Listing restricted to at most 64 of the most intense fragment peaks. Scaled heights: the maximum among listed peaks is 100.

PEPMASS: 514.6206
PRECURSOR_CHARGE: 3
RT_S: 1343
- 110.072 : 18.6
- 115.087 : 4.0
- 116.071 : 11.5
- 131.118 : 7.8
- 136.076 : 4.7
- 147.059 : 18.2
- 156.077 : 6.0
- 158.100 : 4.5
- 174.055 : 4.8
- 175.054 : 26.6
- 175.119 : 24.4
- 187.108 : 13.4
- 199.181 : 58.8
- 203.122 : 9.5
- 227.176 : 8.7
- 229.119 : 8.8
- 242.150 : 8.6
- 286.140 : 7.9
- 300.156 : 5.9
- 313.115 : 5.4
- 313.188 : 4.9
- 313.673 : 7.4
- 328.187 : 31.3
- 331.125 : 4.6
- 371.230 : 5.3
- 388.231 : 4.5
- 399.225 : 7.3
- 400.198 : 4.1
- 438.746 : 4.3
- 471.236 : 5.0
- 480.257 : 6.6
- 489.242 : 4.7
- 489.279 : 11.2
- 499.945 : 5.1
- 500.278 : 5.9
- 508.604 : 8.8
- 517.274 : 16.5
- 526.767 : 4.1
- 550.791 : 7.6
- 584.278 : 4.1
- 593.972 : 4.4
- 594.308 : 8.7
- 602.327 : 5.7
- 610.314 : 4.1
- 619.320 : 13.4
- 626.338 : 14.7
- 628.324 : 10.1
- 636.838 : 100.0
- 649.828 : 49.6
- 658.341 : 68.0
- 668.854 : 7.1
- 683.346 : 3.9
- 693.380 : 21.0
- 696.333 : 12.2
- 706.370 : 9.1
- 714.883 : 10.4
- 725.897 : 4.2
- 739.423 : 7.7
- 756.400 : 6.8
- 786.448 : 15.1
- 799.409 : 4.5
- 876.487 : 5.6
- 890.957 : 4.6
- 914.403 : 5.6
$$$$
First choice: LIGALRDK(carb)DENVR [more likely than not]
Observed mass: 1540.840 Da
What each peak is:
175.119	y1
388.231	y3
517.274	y4
594.308	y9(2+)
658.341	y11(2+)
714.883	y12(2+)
227.176	b2
649.828	y11-NH3(2+)
706.370	y12-NH3(2+)
199.181	a2
242.150	IGA internal

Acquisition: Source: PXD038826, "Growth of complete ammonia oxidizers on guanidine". The sample was obtained from Candidatus Nitrospira inopinata. Digested with trypsin. Acquisition: HCD on Q Exactive HF.